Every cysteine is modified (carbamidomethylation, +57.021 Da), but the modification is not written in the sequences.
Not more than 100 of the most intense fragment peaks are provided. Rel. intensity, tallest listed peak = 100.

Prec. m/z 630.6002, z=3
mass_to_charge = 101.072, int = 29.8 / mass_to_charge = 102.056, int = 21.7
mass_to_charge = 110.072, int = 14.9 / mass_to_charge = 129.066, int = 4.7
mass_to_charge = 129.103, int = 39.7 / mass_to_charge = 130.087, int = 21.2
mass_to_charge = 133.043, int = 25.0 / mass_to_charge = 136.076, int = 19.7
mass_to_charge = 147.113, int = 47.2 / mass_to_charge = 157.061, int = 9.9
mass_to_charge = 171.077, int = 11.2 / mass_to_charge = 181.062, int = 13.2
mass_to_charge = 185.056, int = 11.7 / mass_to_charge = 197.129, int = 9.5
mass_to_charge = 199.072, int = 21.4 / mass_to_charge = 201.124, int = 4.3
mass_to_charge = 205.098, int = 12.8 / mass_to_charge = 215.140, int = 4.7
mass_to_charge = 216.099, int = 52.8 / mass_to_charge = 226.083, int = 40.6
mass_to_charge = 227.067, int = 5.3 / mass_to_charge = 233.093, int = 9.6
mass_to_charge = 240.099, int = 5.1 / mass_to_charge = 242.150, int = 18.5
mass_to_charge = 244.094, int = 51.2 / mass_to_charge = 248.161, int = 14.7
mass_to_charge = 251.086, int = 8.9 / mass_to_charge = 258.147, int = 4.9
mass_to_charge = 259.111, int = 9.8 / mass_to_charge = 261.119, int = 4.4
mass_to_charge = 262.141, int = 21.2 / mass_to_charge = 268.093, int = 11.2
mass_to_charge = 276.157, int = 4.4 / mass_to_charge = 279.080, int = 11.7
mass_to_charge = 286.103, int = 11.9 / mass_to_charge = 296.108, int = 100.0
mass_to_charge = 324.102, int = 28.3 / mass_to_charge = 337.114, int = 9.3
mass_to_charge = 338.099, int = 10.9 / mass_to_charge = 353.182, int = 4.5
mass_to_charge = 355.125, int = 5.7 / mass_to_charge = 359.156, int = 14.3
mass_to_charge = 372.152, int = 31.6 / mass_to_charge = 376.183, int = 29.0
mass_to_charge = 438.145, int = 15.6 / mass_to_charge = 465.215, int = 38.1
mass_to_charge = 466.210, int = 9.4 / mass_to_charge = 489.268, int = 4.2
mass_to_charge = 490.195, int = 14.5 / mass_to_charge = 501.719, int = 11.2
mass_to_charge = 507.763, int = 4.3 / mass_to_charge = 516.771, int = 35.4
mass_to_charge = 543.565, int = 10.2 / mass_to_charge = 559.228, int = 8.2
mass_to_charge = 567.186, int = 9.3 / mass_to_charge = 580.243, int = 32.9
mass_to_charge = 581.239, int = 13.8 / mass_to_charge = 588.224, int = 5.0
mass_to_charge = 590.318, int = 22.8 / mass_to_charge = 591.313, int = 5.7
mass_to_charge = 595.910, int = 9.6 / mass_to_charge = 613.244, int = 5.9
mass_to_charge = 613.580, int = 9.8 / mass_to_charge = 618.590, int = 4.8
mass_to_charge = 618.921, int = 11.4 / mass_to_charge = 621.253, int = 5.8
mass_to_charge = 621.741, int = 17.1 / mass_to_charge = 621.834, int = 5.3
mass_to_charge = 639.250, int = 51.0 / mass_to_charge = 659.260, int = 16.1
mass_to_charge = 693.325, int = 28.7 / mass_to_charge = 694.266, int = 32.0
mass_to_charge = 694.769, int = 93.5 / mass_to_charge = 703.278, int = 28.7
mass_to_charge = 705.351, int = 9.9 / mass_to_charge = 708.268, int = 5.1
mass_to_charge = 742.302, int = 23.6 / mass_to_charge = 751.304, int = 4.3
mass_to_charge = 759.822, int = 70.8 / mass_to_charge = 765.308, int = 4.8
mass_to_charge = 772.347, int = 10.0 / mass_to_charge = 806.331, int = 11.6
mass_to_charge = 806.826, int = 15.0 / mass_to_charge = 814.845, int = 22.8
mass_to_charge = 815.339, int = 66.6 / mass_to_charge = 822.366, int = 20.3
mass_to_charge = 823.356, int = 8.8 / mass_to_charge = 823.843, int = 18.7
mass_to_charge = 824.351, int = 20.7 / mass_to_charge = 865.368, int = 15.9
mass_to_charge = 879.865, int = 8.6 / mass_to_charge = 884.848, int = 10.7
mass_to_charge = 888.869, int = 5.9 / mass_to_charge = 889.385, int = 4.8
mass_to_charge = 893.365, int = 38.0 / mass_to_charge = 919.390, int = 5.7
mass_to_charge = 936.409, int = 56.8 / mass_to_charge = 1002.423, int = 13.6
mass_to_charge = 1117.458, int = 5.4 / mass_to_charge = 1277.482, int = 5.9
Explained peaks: {"y1 +K": 147.113, "y2 +D": 262.141, "y3 +N": 376.183, "y4 +L": 489.268, "y5 +T": 590.318, "y6 +D": 705.351, "y7 +C": 865.368, "y8 +H": 1002.423, "y8²⁺": 501.719, "y9 +D": 1117.458, "y9²⁺": 559.228, "y10 +C": 1277.482, "y10²⁺": 639.250, "y11²⁺ +Q": 703.278, "y12²⁺ +L": 759.822, "y13²⁺ +Q": 823.843, "b2 +NE": 244.094, "b3 +Q": 372.152, "y1-H2O": 129.103, "y1-NH3": 130.087, "y3-NH3": 359.156, "y11-H2O²⁺": 694.266, "y11-NH3²⁺": 694.769, "y12-NH3²⁺": 751.304, "y13-H2O²⁺": 814.845, "y13-NH3²⁺": 815.339, "y14-NH3²⁺": 879.865, "b2-H2O": 226.083, "b2-NH3": 227.067, "b3-NH3": 355.125, "a2": 216.099, "internal-TL-H2O": 197.129, "internal-TL": 215.140, "internal-QL": 242.150, "internal-CDTL": 490.195, "Imm-Q": 101.072, "Imm-E": 102.056, "Imm-H": 110.072, "Imm-C(cam)": 133.043, "y13²⁺ M+1": 824.351}
Peptide call: NEQLQCDHCDTLNDK
Assignment confidence: high
PTMs: only the fixed ones | Formula: C73H116N24O31S2 | Error: +5.7 ppm | Explained intensity: 54% | Bond coverage: 13 of 14 | From protein: 1-phosphatidylinositol 4,5-bisphosphate phosphodiesterase epsilon-1 (PLCE1, Q9P212) | Organism: Homo sapiens | Order not shown by the fragments: N1-E2

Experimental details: Taxonomy: Homo sapiens. The sample: material: colorectal tissue, microdissected cells (FFPE); clinical group: adenoma. Cleaved with trypsin. Fragmentation: HCD.